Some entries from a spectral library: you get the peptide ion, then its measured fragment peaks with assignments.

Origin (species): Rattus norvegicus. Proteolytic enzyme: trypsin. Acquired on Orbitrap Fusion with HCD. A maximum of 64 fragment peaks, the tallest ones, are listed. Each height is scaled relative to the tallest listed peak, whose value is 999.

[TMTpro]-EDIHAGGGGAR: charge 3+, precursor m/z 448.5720
* 138.067,11
* 149.024,18
* 149.970,10
* 150.099,13
* 156.077,40
* 157.109,16 (y1-H2O+)
* 158.093,122 (y1-NH3+)
* 164.082,10
* 166.061,94
* 172.072,41 (int GGG)
* 175.119,216 (y1+)
* 181.109,77 (int HA-CO)
* 198.088,32
* 205.082,10
* 209.104,125 (int HA)
* 215.114,47
* 223.156,34 (int IH-CO)
* 226.115,45
* 226.122,47
* 229.093,34 (int GGGG)
* 229.130,52 (y2-NH3+)
* 230.171,39
* 234.124,47
* 243.109,15 (int AGGG)
* 251.151,85 (int IH)
* 255.109,35
* 260.136,10
* 272.136,78
* 286.151,37 (y3-NH3+)
* 300.131,92
* 305.215,36 (cleaved tag)
* 326.147,20
* 329.076,20
* 331.091,14
* 341.673,126 (y8++)
* 343.173,70 (y4-NH3+)
* 347.086,40
* 349.101,60
* 353.158,10
* 360.199,17 (y4+)
* 371.168,16
* 386.221,31
* 395.076,11
* 400.194,13 (y5-NH3+)
* 400.218,39 (b4++)
* 402.731,15
* 406.262,17 (a1+)
* 417.221,40 (y5+)
* 434.257,75 (b1+)
* 439.205,14
* 457.216,55 (y6-NH3+)
* 474.243,474 (y6+)
* 477.300,36
* 508.227,12
* 527.269,13
* 528.253,43 (y7-NH3+)
* 545.280,740 (y7+)
* 548.283,19
* 549.285,999 (b2+)
* 634.374,97 (a3+)
* 662.369,245 (b3+)
* 682.339,114 (y8+)
* 795.421,13 (y9+)
* 910.451,14 (y10+)
Match confidence: confident, 99%

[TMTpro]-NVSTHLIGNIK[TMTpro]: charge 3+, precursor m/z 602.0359
* 120.081,65
* 159.092,26
* 173.500,53
* 175.119,33
* 207.643,22
* 209.103,19
* 219.149,41
* 221.640,20
* 230.170,76
* 233.180,25
* 251.150,24
* 272.171,35
* 296.150,62
* 297.706,20
* 305.214,97 (cleaved tag)
* 305.703,76
* 319.199,67
* 319.701,999
* 323.225,22
* 324.145,96
* 341.222,36
* 343.675,30
* 354.718,74
* 355.219,720
* 386.225,21
* 388.288,38
* 390.228,21
* 390.756,95
* 404.753,199
* 408.238,118
* 413.230,75 (b5-H2O++)
* 419.257,48 (b1+)
* 422.235,150 (b5++)
* 434.257,27
* 442.273,84
* 451.320,191 (y1+)
* 464.290,20
* 473.340,70
* 478.288,27
* 478.777,56 (b6++)
* 500.332,43
* 501.335,484
* 508.341,105
* 518.326,32 (b2+)
* 564.404,37 (y2+)
* 587.347,20 (b3-H2O+)
* 605.357,53 (b3+)
* 637.385,36
* 638.394,56
* 662.382,23
* 678.410,27 (a4+)
* 678.446,22 (y3+)
* 688.395,95 (b4-H2O+)
* 706.405,192 (b4+)
* 709.431,36
* 734.399,54
* 735.468,85 (y4+)
* 752.410,97
* 805.473,18
* 808.498,19
* 843.464,22 (b5+)
* 848.551,47 (y5+)
* 851.479,51
* 998.547,58
Match confidence: confident, 99%

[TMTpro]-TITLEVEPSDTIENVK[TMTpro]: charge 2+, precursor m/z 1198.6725
* 120.081,36
* 173.499,422
* 183.149,46
* 226.118,45
* 230.170,166
* 232.177,38
* 233.180,51
* 305.214,278 (cleaved tag)
* 309.155,77
* 327.166,155
* 342.238,67
* 362.235,55
* 376.251,32
* 378.267,35 (a1+)
* 383.156,34
* 388.251,31
* 388.287,49
* 390.303,158
* 396.224,42
* 401.166,36 (int PSDT)
* 406.262,241 (b1+)
* 412.255,50
* 417.295,28
* 418.298,999
* 422.240,86
* 434.256,36
* 440.250,100
* 451.319,435 (y1+)
* 491.350,32 (a2+)
* 494.187,27
* 519.345,204 (b2+)
* 548.373,27
* 550.387,140 (y2+)
* 590.383,37
* 602.383,62 (b3-H2O+)
* 615.414,40
* 620.393,227 (b3+)
* 643.294,42 (int PSDTIE)
* 643.409,99
* 664.430,104 (y3+)
* 689.451,33
* 700.431,43
* 705.482,43 (a4+)
* 715.466,45 (b4-H2O+)
* 726.445,134
* 733.476,125 (b4+)
* 744.456,339
* 757.334,31
* 781.481,65
* 793.473,109 (y4+)
* 813.514,31
* 829.545,87
* 834.526,26 (a5+)
* 839.529,175
* 857.540,280
* 861.521,29
* 862.519,290 (b5+)
* 906.557,38 (y5+)
* 961.587,179 (b6+)
* 981.525,29
* 1007.606,66 (y6+)
* 1067.678,38
* 1090.629,237 (b7+)
* 1306.714,134 (y9+)
Match confidence: confident, 99%

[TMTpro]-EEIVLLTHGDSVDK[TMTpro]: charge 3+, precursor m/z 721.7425
* 167.093,40 (int HG-CO)
* 173.498,37
* 175.119,71
* 195.087,143 (int HG)
* 211.119,47 (int TH-CO)
* 215.139,33 (int LT)
* 230.170,163
* 233.180,60
* 239.114,121 (int TH)
* 296.135,37 (int THG)
* 305.214,127 (cleaved tag)
* 310.114,84 (int HGD)
* 310.213,37
* 379.136,32
* 388.229,118
* 388.288,71
* 397.146,33 (int HGDS)
* 411.162,45 (int THGD)
* 417.245,39
* 434.257,232 (b1+)
* 444.771,64
* 451.320,479 (y1+)
* 478.204,41
* 531.281,272 (y7++)
* 547.341,68
* 548.372,32
* 551.837,38
* 563.299,379 (b2+)
* 566.346,337 (y2+)
* 581.804,74 (y8++)
* 611.241,81
* 620.366,34 (b8++)
* 648.388,92 (a3+)
* 648.878,41 (b9++)
* 662.367,95
* 665.415,118 (y3+)
* 675.380,51
* 676.383,721 (b3+)
* 706.391,90 (b10++)
* 740.902,50 (b11-H2O++)
* 747.456,52 (a4+)
* 747.877,34
* 749.906,44 (b11++)
* 752.447,245 (y4+)
* 774.449,55
* 775.451,999 (b4+)
* 790.429,55 (b12-H2O++)
* 797.411,35
* 856.954,55 (b13++)
* 860.540,40 (a5+)
* 867.473,125 (y5+)
* 887.534,40
* 888.535,623 (b5+)
* 894.442,58
* 895.444,60
* 906.485,33 (y6-H2O+)
* 924.495,478 (y6+)
* 1001.620,219 (b6+)
* 1004.550,51
* 1061.553,135 (y7+)
* 1084.657,128 (b7-H2O+)
* 1102.667,89 (b7+)
* 1162.601,86 (y8+)
* 1275.682,34 (y9+)
Match confidence: confident, 99%

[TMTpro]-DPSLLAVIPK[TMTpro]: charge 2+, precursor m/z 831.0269
* 120.081,17
* 136.076,17
* 173.499,75
* 185.092,14 (int PS)
* 230.170,85
* 232.177,23
* 233.180,47
* 280.166,37 (int PSL-H2O)
* 284.196,19 (int LAV)
* 298.176,49 (int PSL)
* 305.214,95 (cleaved tag)
* 319.210,12
* 322.241,12
* 323.225,12
* 348.256,34
* 350.203,25
* 359.208,15
* 369.213,17
* 383.265,27
* 387.236,14
* 388.287,51
* 394.254,17
* 397.280,11 (int LLAV)
* 411.260,57 (int PSLL)
* 415.750,53
* 419.238,23
* 420.241,751 (b1+)
* 451.269,26
* 451.319,112 (y1+)
* 454.302,27
* 464.286,38
* 482.297,101 (int PSLLA)
* 517.294,12 (b2+)
* 547.370,33
* 548.372,999 (y2+)
* 553.371,21
* 563.354,23
* 581.365,85 (int PSLLAV)
* 586.315,27 (b3-H2O+)
* 597.323,15
* 604.326,88 (b3+)
* 606.377,12
* 643.446,12 (y3-H2O+)
* 661.456,137 (y3+)
* 689.415,84 (a4+)
* 694.448,20
* 699.398,18 (b4-H2O+)
* 716.406,12
* 717.410,211 (b4+)
* 719.461,16
* 760.524,36 (y4+)
* 802.498,31
* 873.535,17 (a6+)
* 900.530,13
* 901.531,299 (b6+)
* 944.646,19 (y6+)
* 972.604,34 (a7+)
* 1000.599,233 (b7+)
* 1085.687,14 (a8+)
* 1113.683,104 (b8+)
* 1241.814,24 (y9+)
* 1499.910,12
* 1500.909,13
* 1505.931,15
Match confidence: confident, 99%